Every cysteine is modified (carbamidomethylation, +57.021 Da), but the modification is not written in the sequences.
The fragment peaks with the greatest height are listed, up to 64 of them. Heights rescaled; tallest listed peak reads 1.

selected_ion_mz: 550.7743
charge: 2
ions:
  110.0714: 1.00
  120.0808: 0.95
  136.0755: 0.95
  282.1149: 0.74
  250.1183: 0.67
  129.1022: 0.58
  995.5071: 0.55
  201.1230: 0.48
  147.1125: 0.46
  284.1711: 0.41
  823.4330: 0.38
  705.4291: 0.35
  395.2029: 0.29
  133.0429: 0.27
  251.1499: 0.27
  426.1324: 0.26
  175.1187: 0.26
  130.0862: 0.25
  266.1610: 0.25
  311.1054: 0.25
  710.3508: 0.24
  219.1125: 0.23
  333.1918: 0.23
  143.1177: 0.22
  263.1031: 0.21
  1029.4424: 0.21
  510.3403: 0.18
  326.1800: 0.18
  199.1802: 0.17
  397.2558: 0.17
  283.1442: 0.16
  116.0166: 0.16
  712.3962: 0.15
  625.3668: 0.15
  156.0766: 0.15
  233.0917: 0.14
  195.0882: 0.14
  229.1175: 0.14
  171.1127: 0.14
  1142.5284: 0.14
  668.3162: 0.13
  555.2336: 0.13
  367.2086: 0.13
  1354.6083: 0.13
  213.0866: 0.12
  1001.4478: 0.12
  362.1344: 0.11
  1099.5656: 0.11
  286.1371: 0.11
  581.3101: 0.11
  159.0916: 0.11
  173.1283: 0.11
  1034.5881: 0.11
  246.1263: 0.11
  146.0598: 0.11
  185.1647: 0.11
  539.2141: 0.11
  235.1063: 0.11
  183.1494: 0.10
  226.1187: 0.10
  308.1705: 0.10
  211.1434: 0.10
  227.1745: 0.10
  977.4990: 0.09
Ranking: {"NYLETFWK": "99%"}
Modifications: none
Monoisotopic mass: 1099.5338 Da
Share of listed intensity explained: 31%
Backbone bonds with an ion: 5 of 7
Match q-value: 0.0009
Neutral mass: 1099.534 Da
Order taken from the database: N1-Y2, T5-F6
Identified fragments: imm(F) 120.08, y1-H2O 129.10, y1-NH3 130.09, imm(Y) 136.08, y1 147.11, imm(W) 159.09, a2 250.12, y2 333.19, y4 581.31, y5 710.35, y6 823.43

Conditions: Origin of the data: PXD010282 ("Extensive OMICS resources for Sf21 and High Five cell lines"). The study's record names Spodoptera frugiperda and Trichoplusia ni. Sample details: strain: Sf21; material: cells; extract: tryptic peptides, high pH reversed-phase prefractionated; method: MaxQuant Andromeda peak list, HCD FTMS. Digestion: trypsin. Processing: isotope clusters collapsed and converted to charge 1; other peaks left as measured.